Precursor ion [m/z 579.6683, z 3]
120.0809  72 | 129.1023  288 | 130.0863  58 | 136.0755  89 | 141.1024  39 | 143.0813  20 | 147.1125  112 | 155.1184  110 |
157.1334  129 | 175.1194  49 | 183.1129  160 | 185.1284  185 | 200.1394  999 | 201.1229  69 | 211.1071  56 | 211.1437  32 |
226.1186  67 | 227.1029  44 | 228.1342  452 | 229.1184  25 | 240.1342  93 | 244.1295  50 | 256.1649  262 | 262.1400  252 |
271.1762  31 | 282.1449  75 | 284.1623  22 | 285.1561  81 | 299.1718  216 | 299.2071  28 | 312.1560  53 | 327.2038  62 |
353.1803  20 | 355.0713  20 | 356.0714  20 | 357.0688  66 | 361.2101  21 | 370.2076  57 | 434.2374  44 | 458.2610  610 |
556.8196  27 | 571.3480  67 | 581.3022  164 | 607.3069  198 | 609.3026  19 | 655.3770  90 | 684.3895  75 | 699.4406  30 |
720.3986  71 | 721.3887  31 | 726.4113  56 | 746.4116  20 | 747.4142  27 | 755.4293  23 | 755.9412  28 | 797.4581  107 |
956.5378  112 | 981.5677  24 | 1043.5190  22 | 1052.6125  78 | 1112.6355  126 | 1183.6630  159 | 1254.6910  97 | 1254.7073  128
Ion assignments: 147.1125 y1, 262.1400 y2, 361.2101 y3, 458.2610 y4, 571.3480 y5, 699.4406 y6, 956.5378 y8, 1112.6355 y10, 556.8196 y10(2+), 1183.6630 y11, 1254.7073 y12, 684.3895 y13(2+), 755.4293 y15(2+), 228.1342 b2, 299.1718 b3, 370.2076 b4, 129.1023 y1-H2O, 130.0863 y1-NH3, 244.1295 y2-H2O, 211.1071 b2-NH3, 282.1449 b3-NH3, 353.1803 b4-NH3, 200.1394 a2, 271.1762 a3, 143.0813 int AA, 157.1334 int LA-CO, 185.1284 int LA, 201.1229 int VE-CO, 211.1437 int IP, 229.1184 int VE, 256.1649 int LAA, 312.1560 int PVD, 327.2038 int AAIA
Interpretation: NLAAIAAGVEQKIPVDK (0.99)
Modified residues: none
Chemical formula: C77H133N21O24
Monoisotopic mass: 1735.9832 Da
Error: -0.1 ppm
Share of listed intensity explained: 71%
Backbone bonds with an ion: 13 of 16
Species: Nitrososphaera viennensis

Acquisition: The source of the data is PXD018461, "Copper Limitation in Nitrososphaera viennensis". Derived from Nitrososphaera viennensis EN76. The study examines how the soil ammonia-oxidizing archaeon Nitrososphaera viennensis responds to copper limitation induced by the chelator TETA. Transcriptomics compared copper-limited and copper-replete cultures. Proteomics covered only two copper-limited cultures harvested on day 13, with no control proteomes. The sample: strain: EN76; material: cells; treatment: copper limitation (TETA chelator); time: 13 days; extract: TRIzol protein extract. Protease: trypsin. Tandem mass spectra were obtained on Q Exactive Plus. Note that fragments of known charge are reported as if singly charged.